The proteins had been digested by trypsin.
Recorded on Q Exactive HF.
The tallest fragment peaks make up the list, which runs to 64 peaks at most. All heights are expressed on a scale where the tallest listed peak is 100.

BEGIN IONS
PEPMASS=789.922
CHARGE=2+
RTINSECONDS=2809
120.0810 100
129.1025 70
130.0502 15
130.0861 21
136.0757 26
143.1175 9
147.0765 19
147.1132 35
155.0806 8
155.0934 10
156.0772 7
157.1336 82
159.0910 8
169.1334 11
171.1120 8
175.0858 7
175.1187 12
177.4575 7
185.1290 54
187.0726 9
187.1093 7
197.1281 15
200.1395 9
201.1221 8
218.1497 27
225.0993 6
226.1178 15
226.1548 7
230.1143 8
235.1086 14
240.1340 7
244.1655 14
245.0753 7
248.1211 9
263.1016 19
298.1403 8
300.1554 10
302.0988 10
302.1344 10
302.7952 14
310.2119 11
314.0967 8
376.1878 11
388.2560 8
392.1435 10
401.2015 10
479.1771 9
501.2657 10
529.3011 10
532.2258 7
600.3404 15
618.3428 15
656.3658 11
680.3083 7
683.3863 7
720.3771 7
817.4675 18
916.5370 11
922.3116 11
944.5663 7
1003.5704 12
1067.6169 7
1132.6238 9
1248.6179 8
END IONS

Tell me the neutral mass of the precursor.
That works out to 1577.829 Da: (m/z − 1.00728) × 2.

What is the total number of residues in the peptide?
It contains 15 residues.

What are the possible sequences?
  ALFDESVAKTEAVAK, 99%

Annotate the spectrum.
120.08 (immonium F) | 157.13 (a2+) | 129.10 (y1-H2O+) | 185.13 (b2+) | 147.11 (y1+) | 218.15 (y2+) | 130.09 (y1-NH3+) | 263.10 (internal FD) | 817.47 (y8+) | 618.34 (y6+) | 600.34 (y6-H2O+) | 235.11 (internal FD-CO) | 1003.57 (y10+) | 376.19 (internal LFD) | 916.54 (y9+) | 302.13 (internal TEA) | 300.16 (internal EAV) | 392.14 (internal FDE) | 401.20 (internal TEAV) | 143.12 (internal VA-CO) | 200.14 (y2-H2O+) | 479.18 (internal FDES) | 1132.62 (y11+) | 171.11 (internal VA) | 201.12 (y2-NH3+) | 388.26 (y4+) | 187.11 (internal SV) | 245.08 (internal DE)

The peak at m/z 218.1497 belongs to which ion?
The peak at m/z 218.1497 is the ion y2+, which here means the last 2 residues (AK), charge 1+.